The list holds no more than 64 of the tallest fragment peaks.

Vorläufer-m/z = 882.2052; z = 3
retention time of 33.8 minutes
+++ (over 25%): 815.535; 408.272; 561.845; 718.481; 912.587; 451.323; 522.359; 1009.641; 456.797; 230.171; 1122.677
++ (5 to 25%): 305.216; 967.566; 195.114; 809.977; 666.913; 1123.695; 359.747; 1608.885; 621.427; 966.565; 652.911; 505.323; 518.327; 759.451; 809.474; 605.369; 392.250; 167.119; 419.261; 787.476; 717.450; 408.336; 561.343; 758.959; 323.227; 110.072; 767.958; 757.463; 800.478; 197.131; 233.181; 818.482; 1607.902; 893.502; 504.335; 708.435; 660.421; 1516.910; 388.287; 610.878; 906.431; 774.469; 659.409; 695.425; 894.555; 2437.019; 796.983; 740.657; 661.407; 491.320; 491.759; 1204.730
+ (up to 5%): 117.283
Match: [TMTpro]-NVGK[TMTpro]DPLTTTPPPPVAK[TMTpro] (confidence 0.99)
Precursor error: +5.9 ppm; Backbone bonds with an ion: 13 of 16; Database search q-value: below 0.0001; From protein: Arf-GAP with SH3 domain, ANK repeat and PH domain-containing protein 2 (Asap2, Q7SIG6); Position in protein: 794-810; Species: Mus musculus; Neutral mass: 2643.594 Da
Peaks accounted for:
  451.32 y1
  522.36 y2
  621.43 y3
  718.48 y4
  359.75 y4^2
  815.54 y5
  408.27 y5^2
  912.59 y6
  456.80 y6^2
  1009.64 y7
  505.32 y7^2
  419.26 b1
  518.33 b2
  504.34 b4^2
  1122.68 b5
  561.85 b5^2
  666.91 b7^2
  767.96 b9^2
  818.48 b10^2
  708.44 b8-H2O^2
  1516.91 b9-H2O
  758.96 b9-H2O^2
  759.45 b9-NH3^2
  809.47 b10-H2O^2
  809.98 b10-NH3^2
  167.12 int. PP-CO
  195.11 int. PP
  197.13 int. PV
  305.22 whole tag

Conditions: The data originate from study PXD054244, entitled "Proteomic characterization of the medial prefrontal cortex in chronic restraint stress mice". Biological source: Mus musculus. The sample: material: medial prefrontal cortex. The peptides result from digestion with trypsin. The mass spectrometer was Orbitrap Fusion Lumos.